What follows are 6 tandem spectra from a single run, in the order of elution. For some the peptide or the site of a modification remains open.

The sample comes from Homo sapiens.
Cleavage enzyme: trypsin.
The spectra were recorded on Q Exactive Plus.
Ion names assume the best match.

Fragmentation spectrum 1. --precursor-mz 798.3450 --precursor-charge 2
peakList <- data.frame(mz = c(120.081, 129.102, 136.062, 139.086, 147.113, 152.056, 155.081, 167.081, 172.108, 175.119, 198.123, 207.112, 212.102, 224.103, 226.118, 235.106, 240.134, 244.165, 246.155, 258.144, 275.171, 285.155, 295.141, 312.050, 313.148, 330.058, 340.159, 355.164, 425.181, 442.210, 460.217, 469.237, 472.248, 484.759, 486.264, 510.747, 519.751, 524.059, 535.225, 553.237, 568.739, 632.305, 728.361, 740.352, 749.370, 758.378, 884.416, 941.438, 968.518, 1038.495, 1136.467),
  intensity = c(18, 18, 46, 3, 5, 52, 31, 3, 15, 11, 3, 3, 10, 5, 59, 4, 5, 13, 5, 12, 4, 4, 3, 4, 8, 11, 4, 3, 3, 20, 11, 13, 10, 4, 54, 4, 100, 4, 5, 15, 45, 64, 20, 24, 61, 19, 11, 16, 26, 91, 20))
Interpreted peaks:
- Imm-F, 120.08
- y1-H2O, 129.10
- y1, 147.11
- int(PG), 155.08
- int(QP-CO), 198.12
- a2, 207.11
- int(PN), 212.10
- int(QP), 226.12
- b2, 235.11
- y2-NH3, 258.14
- y2, 275.17
- int(SQP-H2O), 295.14
- int(SQP), 313.15
- int(QPN), 340.16
- b5-H2O, 442.21
- b5, 460.22
- y4-NH3, 469.24
- y4, 486.26
- y11-H3PO4 2+, 519.75
- y11 2+, 568.74
- y14-H3PO4 2+, 632.31
- y7, 758.38
- y9-H3PO4, 884.42
- y10-H3PO4, 941.44
- y11-H3PO4, 1038.50
- y11, 1136.47
First choice: FSPGAPGGS[+79.9663]GSQPNQK (prob. 0.95)
PTMs: phosphorylation on S9
Formula: C64H99N20O26P
Monoisotopic mass: 1594.6777 Da
Mass error: -1.4 ppm
Matched intensity: 65%
Protein match: Zyxin (ZYX, Q15942)
Order not shown by the fragments: F1-S2, P3-A5, P6-S9, G10-Q12, P13-N14

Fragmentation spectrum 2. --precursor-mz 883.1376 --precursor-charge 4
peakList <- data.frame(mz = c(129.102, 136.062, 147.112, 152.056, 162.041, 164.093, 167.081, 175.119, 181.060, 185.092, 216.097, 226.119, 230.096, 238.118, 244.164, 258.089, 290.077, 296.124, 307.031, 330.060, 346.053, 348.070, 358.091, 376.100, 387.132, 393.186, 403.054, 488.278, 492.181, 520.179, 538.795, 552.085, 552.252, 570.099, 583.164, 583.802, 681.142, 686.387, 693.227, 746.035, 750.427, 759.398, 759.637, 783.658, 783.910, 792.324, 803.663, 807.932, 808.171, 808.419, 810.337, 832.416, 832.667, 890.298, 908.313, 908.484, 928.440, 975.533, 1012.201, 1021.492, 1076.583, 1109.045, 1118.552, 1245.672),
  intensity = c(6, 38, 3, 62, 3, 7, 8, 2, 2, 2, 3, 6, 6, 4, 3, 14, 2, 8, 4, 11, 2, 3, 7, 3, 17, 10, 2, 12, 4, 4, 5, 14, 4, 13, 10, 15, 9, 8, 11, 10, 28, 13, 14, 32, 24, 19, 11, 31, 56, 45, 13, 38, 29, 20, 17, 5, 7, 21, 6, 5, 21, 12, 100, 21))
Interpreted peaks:
- y1-H2O, 129.10
- y1, 147.11
- int(GAS), 216.10
- int(PC[+57.0215]E), 387.13
- b4-H3PO4, 393.19
- y8 2+, 488.28
- b6, 693.23
- y21 3+, 746.04
- y6, 750.43
- b8-H3PO4, 810.34
- b8-H2O, 890.30
- b8, 908.31
- y17 2+, 928.44
- y8, 975.53
- y19 2+, 1021.49
- y21 2+, 1118.55
First choice: HS[+79.9663]SVSDSQPC[+57.0215]EPPSVGTEYSQGASPQPQHQLK (prob. 0.40) / HSS[+79.9663]VSDSQPC[+57.0215]EPPSVGTEYSQGASPQPQHQLK (prob. 0.25) / HSSVS[+79.9663]DSQPC[+57.0215]EPPSVGTEYSQGASPQPQHQLK (prob. 0.20)
Too few site-determining ions to place the modification firmly.
Protein match: Homeobox protein cut-like 1 (CUX1, P39880)

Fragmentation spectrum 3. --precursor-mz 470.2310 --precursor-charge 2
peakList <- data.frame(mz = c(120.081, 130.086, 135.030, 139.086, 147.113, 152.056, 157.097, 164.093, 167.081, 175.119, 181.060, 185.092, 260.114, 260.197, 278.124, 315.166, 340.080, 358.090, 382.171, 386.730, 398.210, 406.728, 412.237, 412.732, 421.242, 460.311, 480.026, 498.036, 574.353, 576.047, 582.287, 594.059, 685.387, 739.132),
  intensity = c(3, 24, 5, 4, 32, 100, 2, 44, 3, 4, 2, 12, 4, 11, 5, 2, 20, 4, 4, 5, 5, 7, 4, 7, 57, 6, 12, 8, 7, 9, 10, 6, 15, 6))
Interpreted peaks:
- y1-NH3, 130.09
- y1, 147.11
- b2-H3PO4, 167.08
- y2, 260.20
- int(NSL), 315.17
- b4-H3PO4, 382.17
- y7 2+, 386.73
- precursor-H3PO4 2+, 421.24
- y4, 460.31
- y5, 574.35
- b6-H3PO4, 582.29
First choice: S[+79.9663]PTNSLLK (prob. 0.95)
PTMs: phosphorylation on S1
Formula: C37H67N10O16P
Monoisotopic mass: 938.4474 Da
Mass error: +0.0 ppm
Matched intensity: 36%
Protein match: Protein Tob2 (TOB2, Q14106)
Order not shown by the fragments: P2-T3, S5-L6

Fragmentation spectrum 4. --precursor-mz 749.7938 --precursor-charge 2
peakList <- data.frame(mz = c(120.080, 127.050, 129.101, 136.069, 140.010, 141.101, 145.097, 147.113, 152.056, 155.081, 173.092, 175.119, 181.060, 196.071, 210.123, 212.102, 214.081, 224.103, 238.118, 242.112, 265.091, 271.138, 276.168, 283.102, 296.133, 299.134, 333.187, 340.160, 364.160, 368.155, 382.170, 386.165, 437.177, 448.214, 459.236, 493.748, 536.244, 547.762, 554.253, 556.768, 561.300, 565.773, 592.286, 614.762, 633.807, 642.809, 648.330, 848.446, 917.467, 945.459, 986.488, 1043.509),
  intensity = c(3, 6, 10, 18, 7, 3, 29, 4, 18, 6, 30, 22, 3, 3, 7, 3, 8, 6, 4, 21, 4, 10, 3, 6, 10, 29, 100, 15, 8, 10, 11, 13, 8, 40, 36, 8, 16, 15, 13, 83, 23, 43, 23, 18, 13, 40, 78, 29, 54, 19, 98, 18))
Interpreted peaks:
- a2, 145.10
- b2-H2O, 155.08
- b2, 173.09
- y1, 175.12
- b3-H3PO4, 242.11
- y2, 276.17
- b4-H3PO4, 299.13
- y3, 333.19
- b5-H3PO4, 386.17
- y4, 448.21
- y9-H3PO4 2+, 459.24
- y5, 561.30
- y12-H3PO4 2+, 614.76
- y6, 648.33
- y8, 848.45
- y9-H3PO4, 917.47
First choice: TAS[+79.9663]GSS[+79.9663]VTSLDGTR (prob. 0.95)
PTMs: phosphorylation on S3 and phosphorylation on S6
Formula: C52H93N17O30P2
Monoisotopic mass: 1497.5749 Da
Mass error: -1.3 ppm
Matched intensity: 48%
Protein match: Protein NDRG1 (NDRG1, Q92597)
Order not shown by the fragments: T1-A2, S3-S6, V7-T8

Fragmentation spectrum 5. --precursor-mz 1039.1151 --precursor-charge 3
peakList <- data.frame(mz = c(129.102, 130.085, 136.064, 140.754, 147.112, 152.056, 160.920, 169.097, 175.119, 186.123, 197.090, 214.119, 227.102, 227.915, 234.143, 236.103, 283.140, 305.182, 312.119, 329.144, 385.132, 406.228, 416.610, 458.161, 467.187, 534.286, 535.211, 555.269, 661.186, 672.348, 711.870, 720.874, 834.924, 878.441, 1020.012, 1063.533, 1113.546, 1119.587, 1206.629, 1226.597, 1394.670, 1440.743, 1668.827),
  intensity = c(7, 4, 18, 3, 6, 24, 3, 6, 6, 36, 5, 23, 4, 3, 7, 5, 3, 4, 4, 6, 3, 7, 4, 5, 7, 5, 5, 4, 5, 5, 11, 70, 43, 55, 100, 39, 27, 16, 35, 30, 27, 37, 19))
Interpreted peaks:
- y1-H2O, 129.10
- y1-NH3, 130.09
- y1, 147.11
- a2, 186.12
- b2-NH3, 197.09
- b2, 214.12
- int(PE), 227.10
- y2, 234.14
- y3, 305.18
- b3-NH3, 312.12
- b3, 329.14
- y4, 406.23
- y5, 534.29
- y13 2+, 672.35
- y14-H2O 2+, 711.87
- y14 2+, 720.87
- y16 2+, 834.92
- y17 2+, 878.44
- y20 2+, 1020.01
- y21 2+, 1063.53
- y11, 1119.59
- y12, 1206.63
- y14, 1440.74
- y16, 1668.83
First choice: NVDS[+79.9663]S[+79.9663]PETSPSVSPMPHSSSIANLQTASK (prob. 0.65) / NVDSS[+79.9663]PETS[+79.9663]PSVSPMPHSSSIANLQTASK (prob. 0.20) / NVDSS[+79.9663]PET[+79.9663]SPSVSPMPHSSSIANLQTASK (prob. 0.05)
Too few site-determining ions to place the modification firmly.
Protein match: DmX-like protein 2 (DMXL2, Q8TDJ6)

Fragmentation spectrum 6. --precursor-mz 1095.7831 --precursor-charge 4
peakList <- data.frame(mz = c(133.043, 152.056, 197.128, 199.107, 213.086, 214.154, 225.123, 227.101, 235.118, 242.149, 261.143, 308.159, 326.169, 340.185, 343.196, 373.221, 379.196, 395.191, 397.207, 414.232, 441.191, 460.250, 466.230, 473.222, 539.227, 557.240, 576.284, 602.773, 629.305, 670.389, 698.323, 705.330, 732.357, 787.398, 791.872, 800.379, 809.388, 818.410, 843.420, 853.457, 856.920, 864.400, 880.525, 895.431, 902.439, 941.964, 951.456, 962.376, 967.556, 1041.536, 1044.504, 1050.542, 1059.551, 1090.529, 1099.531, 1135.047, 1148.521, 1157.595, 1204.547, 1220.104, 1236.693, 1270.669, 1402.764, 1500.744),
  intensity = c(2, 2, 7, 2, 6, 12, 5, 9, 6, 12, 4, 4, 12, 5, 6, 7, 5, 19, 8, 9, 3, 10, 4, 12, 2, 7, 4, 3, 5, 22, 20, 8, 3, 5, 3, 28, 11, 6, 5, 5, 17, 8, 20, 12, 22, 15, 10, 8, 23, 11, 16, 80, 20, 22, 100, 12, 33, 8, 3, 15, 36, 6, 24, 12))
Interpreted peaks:
- Imm-C(cam), 133.04
- int(PT), 199.11
- a2, 214.15
- b2-NH3, 225.12
- int(PE), 227.10
- int(PH), 235.12
- b2, 242.15
- b3-NH3, 326.17
- int(PEL), 340.19
- b3, 343.20
- y3, 373.22
- int(PPAE), 395.19
- b4-NH3, 397.21
- b4, 414.23
- y4, 460.25
- b5-NH3, 557.24
- int(PPAEPH), 629.31
- y6, 670.39
- int(PHNVQE), 705.33
- b14-H2O 2+, 800.38
- b14 2+, 809.39
- b15-H2O 2+, 856.92
- y8, 880.53
- b8-H2O, 895.43
- y17-H3PO4 2+, 902.44
- y9, 967.56
- y21-H3PO4 2+, 1099.53
- y22-H3PO4 2+, 1135.05
- y21 2+, 1148.52
- y24-H3PO4 2+, 1220.10
- y12, 1236.69
- y14-H3PO4, 1402.76
- y14, 1500.74
First choice: QLTAC[+57.0215]PELPHNVQEILGLAPPAEPHS[+79.9663]PS[+79.9663]PTASPLPLSPTR (prob. 0.90)
PTMs: carbamidomethylation on C5, phosphorylation on S26 and phosphorylation on S28
Formula: C187H301N51O64P2S
Monoisotopic mass: 4379.1062 Da
Mass error: -0.7 ppm
Matched intensity: 63%
Protein match: TBC1 domain family member 17 (TBC1D17, Q9HA65)
Order not shown by the fragments: Q1-L2, C5-E14, I15-A19, P20-S26, P27-S28, P29-A31, P33-L34, P35-L36, P38-R40